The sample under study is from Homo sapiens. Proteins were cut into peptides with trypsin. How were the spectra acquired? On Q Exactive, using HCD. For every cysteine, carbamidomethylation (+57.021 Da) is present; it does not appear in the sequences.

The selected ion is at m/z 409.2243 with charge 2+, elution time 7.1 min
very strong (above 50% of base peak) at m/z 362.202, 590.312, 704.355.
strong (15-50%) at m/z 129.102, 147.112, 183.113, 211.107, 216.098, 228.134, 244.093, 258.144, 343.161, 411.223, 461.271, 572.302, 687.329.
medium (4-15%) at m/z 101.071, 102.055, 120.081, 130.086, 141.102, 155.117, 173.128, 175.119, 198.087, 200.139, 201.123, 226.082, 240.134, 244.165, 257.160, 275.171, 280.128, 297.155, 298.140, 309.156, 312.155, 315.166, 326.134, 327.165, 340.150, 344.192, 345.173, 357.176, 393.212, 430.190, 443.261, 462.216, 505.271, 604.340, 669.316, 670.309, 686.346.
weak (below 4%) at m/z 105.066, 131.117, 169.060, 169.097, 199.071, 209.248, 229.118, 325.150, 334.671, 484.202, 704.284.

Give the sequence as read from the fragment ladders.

From precursor m/z 409.2243 and charge 2+, the neutral mass comes to 816.434 Da.

The y series goes from the C-terminus, and its starting value is water plus a proton (19.018):
y1 147.112: +128.094 = K
y2 275.171: +128.059 = Q
y3 362.202: +87.031 = S
y4 461.271: +99.069 = V
y5 590.312: +129.041 = E
y6 704.355: +114.043 = N
Whole peptide (MH+) minus the last y ion: 113.09 = L/I

Series: b; read from: N-terminus; start: a proton (1.007):
b2 228.134: +227.127 = maybe A + R, or L/I + N, or Q + V; order not shown
b3 357.176: +129.042 = E

Assigned peptide LNEVSQK, theoretical mass 816.434 Da. Note that the steps do not separate L from I.

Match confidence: 99%
Peak labels: 101.071 (Q immonium), 102.055 (E immonium), 129.102 (y1-18), 130.086 (y1-17), 147.112 (y1), 198.087 (internal-SQ-18), 200.139 (a2), 201.123 (internal-EV-28), 211.107 (b2-17), 216.098 (internal-SQ), 226.082 (internal-NE-18), 228.134 (b2), 229.118 (internal-EV), 244.093 (internal-NE), 257.160 (y2-18), 258.144 (y2-17), 275.171 (y2), 297.155 (internal-VSQ-18), 315.166 (internal-VSQ), 325.150 (internal-NEV-18), 340.150 (b3-17), 343.161 (internal-NEV), 344.192 (y3-18), 345.173 (y3-17), 357.176 (b3), 362.202 (y3), 430.190 (internal-NEVS), 443.261 (y4-18), 461.271 (y4), 572.302 (y5-18), 590.312 (y5), 686.346 (y6-18), 687.329 (y6-17), 704.355 (y6)